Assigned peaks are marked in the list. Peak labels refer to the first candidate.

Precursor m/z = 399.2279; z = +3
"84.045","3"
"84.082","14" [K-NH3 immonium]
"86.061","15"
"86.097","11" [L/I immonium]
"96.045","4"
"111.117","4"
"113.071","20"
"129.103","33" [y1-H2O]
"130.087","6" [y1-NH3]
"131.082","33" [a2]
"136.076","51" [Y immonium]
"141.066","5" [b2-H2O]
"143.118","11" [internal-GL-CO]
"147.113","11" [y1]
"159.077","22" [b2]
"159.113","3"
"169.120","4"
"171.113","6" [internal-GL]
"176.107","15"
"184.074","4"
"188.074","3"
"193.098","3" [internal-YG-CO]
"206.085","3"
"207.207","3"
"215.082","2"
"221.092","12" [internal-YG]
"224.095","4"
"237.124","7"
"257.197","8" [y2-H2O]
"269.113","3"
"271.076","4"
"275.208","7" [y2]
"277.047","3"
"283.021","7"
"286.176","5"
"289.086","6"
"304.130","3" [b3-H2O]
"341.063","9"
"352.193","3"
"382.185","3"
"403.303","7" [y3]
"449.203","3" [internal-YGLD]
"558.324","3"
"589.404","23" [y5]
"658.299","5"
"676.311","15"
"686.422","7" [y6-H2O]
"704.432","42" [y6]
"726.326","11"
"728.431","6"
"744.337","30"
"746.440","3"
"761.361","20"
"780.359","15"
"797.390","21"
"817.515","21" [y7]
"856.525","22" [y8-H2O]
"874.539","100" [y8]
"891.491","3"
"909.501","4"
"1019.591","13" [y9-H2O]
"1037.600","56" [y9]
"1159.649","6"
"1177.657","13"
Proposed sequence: GTYGLDSVKKK
P(correct): 0.99
Theoretical neutral mass: 1194.6608 Da
Intensity explained: 65%
Backbone bonds with an ion: 8 of 10
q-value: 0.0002
Protein: Germ cell-less protein-like 1 (GMCL1, Q96IK5)
Protein positions: 221-231
Species: Homo sapiens
Residues whose order the peaks leave open: G1-T2, S7-V8

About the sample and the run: This sample is of Homo sapiens origin. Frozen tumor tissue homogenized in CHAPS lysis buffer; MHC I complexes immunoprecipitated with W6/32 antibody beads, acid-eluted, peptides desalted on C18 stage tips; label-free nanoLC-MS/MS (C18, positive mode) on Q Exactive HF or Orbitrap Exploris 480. The sample: material: lung tumor tissue; clinical group: non-small cell lung carcinoma; extract: MHC class I immunoprecipitation (W6/32), eluted peptides. Take into account that no protease digestion was applied to these peptides.